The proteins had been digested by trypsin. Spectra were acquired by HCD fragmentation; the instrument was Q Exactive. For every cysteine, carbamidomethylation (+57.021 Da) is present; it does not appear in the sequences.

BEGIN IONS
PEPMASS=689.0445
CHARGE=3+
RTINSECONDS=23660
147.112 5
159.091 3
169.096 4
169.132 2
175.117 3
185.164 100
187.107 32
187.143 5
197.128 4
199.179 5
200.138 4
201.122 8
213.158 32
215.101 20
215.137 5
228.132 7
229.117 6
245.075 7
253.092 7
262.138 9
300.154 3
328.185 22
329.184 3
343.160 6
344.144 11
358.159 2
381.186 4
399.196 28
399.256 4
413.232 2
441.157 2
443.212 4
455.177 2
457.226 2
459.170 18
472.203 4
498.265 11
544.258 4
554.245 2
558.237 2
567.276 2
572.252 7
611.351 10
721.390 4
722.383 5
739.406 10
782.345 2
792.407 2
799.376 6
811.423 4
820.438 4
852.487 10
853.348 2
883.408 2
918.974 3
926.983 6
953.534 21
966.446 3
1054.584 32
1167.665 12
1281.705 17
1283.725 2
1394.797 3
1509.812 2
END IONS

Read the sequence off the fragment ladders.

A precursor at m/z 689.0445 with charge 3+ means a neutral mass of 2064.112 Da.

The y-ion series, read from the C-terminus, with a start of 19.018 (water plus a proton):
y1 147.112: +128.094 = K
y2 262.138: +115.026 = D
y3 399.196: +137.058 = H
y4 498.265: +99.069 = V
y5 611.351: +113.086 = L/I
y6 739.406: +128.055 = Q
y7 852.487: +113.081 = L/I
y8 953.534: +101.047 = T
y9 1054.584: +101.050 = T
y10 1167.665: +113.081 = L/I
y11 1281.705: +114.040 = N
y12 1394.797: +113.092 = L/I
y13 1509.812: +115.015 = D
The gap from the last y ion to the whole peptide (MH+) is 555.31, which corresponds to residues not identified by this step

The b ions, taken from the N-terminus, build up from a proton (1.007):
b2 213.158: +212.151 = maybe L/I + V; order not shown
b3 328.185: +115.027 = D

b 328.185 plus y 1509.812 differs from the neutral mass plus two protons by 228.13 = maybe D + L/I, or E + V; order not shown

These singly charged ions give only part of the sequence: [212.151]D[228.13]DLNLTTLQLVHDK. Leu and Ile weigh the same, so both are written L.

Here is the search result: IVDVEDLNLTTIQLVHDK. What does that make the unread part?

212.151 = IV (calculated 212.152)
228.13 = VE (calculated 228.111)
Its calculated mass is 2064.110 Da, and the precursor gives 2064.112.

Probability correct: 99%
Peak identities: 185.164 [a2], 187.107 [int VD-28], 213.158 [b2], 1054.584 [y9], 399.196 [y3], 328.185 [b3], 953.534 [y8], 215.101 [int VD], 459.170 [int DVED], 1281.705 [y11], 1167.665 [y10], 498.265 [y4], 344.144 [int DVE], 611.351 [y5], 739.406 [y6], 852.487 [y7], 262.138 [y2], 201.122 [int VE-28], 228.132 [int LN], 245.075 [int ED], 253.092 [int HD], 926.983 [y16^2+], 343.160 [int DLN], 229.117 [int VE], 722.383 [y6-17], 187.143 [int LT-28], 147.112 [y1], 215.137 [int LT], 381.186 [y3-18], 200.138 [int LN-28], 811.423 [y14-17^2+], 197.128 [int LT-18], 721.390 [y6-18], 472.203 [int EDLN], 443.212 [int VDVE], 1394.797 [y12], 457.226 [int VEDL], 358.159 [int EDL], 1509.812 [y13]